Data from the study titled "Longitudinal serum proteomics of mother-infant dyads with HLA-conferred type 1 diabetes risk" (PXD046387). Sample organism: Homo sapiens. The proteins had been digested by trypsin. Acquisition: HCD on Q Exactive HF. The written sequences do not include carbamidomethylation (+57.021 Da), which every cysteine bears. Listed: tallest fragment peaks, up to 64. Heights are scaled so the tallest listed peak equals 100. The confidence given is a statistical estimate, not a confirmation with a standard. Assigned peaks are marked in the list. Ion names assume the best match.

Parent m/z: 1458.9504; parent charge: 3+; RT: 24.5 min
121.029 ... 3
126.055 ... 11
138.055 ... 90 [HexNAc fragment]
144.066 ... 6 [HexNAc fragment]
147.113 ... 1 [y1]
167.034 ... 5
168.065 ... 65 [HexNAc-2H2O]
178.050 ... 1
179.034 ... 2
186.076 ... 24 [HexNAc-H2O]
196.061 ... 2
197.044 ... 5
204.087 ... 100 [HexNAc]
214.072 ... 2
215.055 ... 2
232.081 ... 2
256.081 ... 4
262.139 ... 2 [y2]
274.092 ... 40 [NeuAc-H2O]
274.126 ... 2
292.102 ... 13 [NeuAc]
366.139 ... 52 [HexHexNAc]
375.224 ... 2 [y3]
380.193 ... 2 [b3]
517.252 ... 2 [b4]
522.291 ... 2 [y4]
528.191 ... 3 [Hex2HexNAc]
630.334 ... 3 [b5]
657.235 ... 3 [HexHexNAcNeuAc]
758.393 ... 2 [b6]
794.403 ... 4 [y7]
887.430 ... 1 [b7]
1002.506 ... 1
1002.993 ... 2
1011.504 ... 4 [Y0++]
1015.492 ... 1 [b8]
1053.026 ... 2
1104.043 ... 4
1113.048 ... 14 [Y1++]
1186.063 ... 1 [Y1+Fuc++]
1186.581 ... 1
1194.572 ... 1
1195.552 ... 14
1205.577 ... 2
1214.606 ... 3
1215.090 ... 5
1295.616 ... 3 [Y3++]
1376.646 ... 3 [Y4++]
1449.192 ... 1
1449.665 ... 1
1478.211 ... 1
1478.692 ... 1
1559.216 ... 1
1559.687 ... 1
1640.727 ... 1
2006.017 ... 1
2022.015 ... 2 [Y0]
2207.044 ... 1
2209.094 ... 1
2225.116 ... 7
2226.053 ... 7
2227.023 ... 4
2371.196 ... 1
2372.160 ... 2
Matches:
* ELHHLQEQN[Glycan:HexNAc4Hex5Fuc1NeuAc2]VSNAFLDK with an M+2 precursor [90%]
Mods: an N-glycan of composition HexNAc4Hex5Fuc1NeuAc2 on N9
Matched intensity: 80%
Bond coverage: 11 of 16
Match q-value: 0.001